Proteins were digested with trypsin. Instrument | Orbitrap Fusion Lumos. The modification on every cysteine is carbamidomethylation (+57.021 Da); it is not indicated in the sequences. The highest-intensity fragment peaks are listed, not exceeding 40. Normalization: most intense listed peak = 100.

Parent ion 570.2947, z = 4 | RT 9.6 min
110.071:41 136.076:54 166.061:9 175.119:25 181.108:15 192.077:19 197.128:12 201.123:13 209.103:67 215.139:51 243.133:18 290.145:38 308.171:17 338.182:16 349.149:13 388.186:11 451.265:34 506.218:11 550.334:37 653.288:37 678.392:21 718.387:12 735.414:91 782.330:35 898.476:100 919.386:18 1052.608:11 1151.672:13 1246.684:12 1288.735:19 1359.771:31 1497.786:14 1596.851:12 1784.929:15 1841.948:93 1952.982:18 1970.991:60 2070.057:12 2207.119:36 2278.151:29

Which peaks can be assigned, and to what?
1841.948 [y16+]; 209.103 [b2+]; 1970.991 [y17+]; 110.071 [H immonium]; 290.145 [y2+]; 653.288 [y5+]; 2207.119 [y19+]; 782.330 [y6+]; 1359.771 [b13+]; 2278.151 [precursor+]; 175.119 [y1+]; 919.386 [y7+]; 1952.982 [y17-H2O+]; 308.171 [b3+]; 1784.929 [y15+]; 181.108 [a2+]; 1497.786 [y12+]; 201.123 [internal-TV]; 1596.851 [y13+]; 1246.684 [b12+]; 2070.057 [y18+]; 506.218 [y4+]

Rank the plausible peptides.
  AHVEGSTVVRPLLHEFTDDR - almost certain, 99%

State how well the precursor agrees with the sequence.
Calculated m/z 570.2948 implies an error of -0.2 ppm.

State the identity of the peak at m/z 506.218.
m/z 506.218 is assigned as y4+, that is, the last 4 residues (TDDR), charge 1+.